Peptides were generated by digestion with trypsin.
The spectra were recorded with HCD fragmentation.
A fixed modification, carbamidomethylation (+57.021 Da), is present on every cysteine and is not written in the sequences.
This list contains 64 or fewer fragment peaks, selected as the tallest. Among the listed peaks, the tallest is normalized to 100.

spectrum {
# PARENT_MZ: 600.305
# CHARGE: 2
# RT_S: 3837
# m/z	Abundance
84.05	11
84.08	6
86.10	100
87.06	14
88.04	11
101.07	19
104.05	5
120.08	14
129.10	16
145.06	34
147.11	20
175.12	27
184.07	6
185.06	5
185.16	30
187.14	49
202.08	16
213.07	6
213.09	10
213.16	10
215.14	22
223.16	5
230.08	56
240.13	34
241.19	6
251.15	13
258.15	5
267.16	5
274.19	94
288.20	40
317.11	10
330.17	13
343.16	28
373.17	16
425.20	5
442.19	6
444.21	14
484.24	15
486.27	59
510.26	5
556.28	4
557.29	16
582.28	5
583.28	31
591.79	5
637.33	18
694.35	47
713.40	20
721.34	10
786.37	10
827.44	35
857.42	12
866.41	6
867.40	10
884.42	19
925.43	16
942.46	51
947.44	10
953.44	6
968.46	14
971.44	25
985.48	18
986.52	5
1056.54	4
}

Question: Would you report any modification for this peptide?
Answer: Yes; carbamylation on the N-terminus.

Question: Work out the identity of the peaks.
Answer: imm. L/I 86.10, imm. N 87.06, imm. D 88.04, b(1) 145.06, y(1) 175.12, int(DN-CO) 202.08, int(PD) 213.09, int(DN) 230.08, b(2)-H2O 240.13, b(2) 258.15, y(2) 274.19, int(LDN) 343.16, b(3) 373.17, y(4) 486.27, b(5)-H2O 582.28, b(5)-NH3 583.28, parent-NH3 2+ 591.79, y(6) 713.40, y(7) 827.44, y(8)-NH3 925.43, y(8) 942.46

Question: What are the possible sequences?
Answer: (+43.01)-TLDNLNPDVR
P(correct): 99%

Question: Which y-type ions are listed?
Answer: y1, y2, y4, y6, y7 and y8.

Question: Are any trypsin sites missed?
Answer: None were missed.

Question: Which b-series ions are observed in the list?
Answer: b1, b2 and b3.